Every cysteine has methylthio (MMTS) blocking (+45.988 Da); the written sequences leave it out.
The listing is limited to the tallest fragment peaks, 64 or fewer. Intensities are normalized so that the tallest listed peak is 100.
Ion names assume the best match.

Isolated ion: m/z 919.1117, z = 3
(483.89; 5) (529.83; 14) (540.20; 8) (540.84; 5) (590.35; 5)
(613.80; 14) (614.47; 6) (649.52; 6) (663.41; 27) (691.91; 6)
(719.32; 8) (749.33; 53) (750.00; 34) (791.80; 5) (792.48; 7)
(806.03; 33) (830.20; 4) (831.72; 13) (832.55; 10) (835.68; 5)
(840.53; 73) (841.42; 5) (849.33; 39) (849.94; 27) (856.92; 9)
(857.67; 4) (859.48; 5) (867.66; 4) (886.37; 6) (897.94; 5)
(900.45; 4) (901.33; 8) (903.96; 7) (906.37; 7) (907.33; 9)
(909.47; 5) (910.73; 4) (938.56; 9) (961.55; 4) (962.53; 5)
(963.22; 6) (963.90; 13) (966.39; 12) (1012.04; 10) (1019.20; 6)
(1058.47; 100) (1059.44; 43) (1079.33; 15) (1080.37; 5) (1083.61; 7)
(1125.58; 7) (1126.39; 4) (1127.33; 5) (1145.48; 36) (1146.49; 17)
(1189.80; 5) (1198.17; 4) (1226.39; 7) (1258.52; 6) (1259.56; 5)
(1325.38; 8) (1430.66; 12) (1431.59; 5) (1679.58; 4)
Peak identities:
590.35 y5
719.32 y6
961.55 y8
1058.47 y9
529.83 y9^2
1145.48 y10
1258.52 y11
1430.66 y13
963.90 y17^2
966.39 b8
1079.33 b9
540.20 b9^2
1226.39 b10
613.80 b10^2
1325.38 b11
663.41 b11^2
749.33 b13^2
806.03 b14^2
849.33 b15^2
897.94 b16^2
962.53 b17^2
1083.61 b19^2
1198.17 b21^2
886.37 y16-18^2
840.53 b15-18^2
1059.44 y9 13C
1080.37 b9 13C
1146.49 y10 13C
1259.56 y11 13C
1431.59 y13 13C
Potential peptides:
- (-17.03)-QDTSNHYHIFVGDLSPEIETQTLK, secure, 99%
Modified residues: cyclisation to pyroglutamate on the N-terminus
Precursor error: -0.2 ppm
Intensity explained: 69%
Cleavages seen: 13 of 23
Protein match: RRM domain-containing protein (BEMITA_LOCUS13913, A0A9P0ANM0)
Protein positions: 90-113

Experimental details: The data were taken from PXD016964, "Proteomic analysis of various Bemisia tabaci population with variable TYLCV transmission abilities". Sample: Bemisia tabaci. Experimental condition: material: whole adult insects; medium: cotton seedlings. The protease used was trypsin. The instrument in this experiment was LTQ Orbitrap Velos. Low-resolution MS/MS; allow 0.5 m/z on fragment masses.